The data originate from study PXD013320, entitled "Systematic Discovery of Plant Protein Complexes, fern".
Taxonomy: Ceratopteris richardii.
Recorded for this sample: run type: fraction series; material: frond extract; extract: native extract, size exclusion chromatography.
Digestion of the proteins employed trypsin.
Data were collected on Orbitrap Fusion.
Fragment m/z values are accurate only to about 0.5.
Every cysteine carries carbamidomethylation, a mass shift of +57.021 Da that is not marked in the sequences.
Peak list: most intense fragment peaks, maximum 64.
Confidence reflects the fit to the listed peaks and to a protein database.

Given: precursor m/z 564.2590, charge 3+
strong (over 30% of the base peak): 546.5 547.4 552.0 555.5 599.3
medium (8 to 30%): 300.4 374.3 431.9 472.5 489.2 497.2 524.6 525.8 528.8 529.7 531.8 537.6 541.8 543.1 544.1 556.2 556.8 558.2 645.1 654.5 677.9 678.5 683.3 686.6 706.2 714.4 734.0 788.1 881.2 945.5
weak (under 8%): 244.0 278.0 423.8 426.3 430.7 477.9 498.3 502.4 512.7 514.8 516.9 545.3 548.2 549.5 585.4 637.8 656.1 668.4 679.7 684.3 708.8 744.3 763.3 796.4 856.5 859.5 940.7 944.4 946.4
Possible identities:
- VYHM(ox)AEDDDPILEK (almost certain)
Mods: oxidation on M4
Elemental formula: C73H111N17O27S
Mass error: -0.3 ppm
Share of listed intensity explained: 29%
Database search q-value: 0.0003
Protein match: Nucleosome assembly protein 1 (KP509_32G047400, A0A8T2QUP6)
Position in protein: 196-209
Taxon: Ceratopteris richardii
Observed mass: 1689.755 Da
Fragment assignments:
546.5 → b9^2
599.3 → y5
431.9 → b7^2
489.2 → b8^2
537.6 → y9^2 or b9-18^2
300.4 → y5^2
714.4 → y6
374.3 → b6^2
944.4 → y8
796.4 → y13^2
502.4 → y4